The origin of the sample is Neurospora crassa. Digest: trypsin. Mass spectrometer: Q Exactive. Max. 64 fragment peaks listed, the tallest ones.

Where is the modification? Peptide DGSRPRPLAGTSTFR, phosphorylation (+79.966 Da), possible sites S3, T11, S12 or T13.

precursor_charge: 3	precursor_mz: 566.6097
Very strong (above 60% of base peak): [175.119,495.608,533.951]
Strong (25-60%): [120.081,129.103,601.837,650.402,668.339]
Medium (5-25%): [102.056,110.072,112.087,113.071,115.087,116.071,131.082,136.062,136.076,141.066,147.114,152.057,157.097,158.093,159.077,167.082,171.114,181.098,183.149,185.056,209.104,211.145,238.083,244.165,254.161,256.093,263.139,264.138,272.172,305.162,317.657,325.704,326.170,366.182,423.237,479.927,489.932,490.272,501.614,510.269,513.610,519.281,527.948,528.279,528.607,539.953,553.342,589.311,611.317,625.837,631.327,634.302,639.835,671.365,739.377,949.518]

The modification is assigned to S3: DGS[Phospho]RPRPLAGTSTFR. y11^2 at 601.837, y6 at 668.339 and y7 at 739.377 can be explained by S3 but not by T11. The site that agrees with y11^2 at 601.837, y6 at 668.339 and y7 at 739.377 is S3 and not S12. The ions y11^2 at 601.837, y6 at 668.339 and y7 at 739.377 fit S3 and not T13.

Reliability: 99%
Matched peaks:
- 112.087: Imm-R-NH3
- 120.081: Imm-F
- 158.093: y1-NH3
- 175.119: y1
- 305.162: y2-NH3
- 326.170: b6-H3PO4^2
- 423.237: y3
- 510.269: y4
- 533.951: prec-H3PO4^3
- 589.311: b12-H3PO4^2
- 601.837: y11^2
- 611.317: y5
- 639.835: b13-H3PO4^2
- 668.339: y6
- 739.377: y7
- 949.518: y9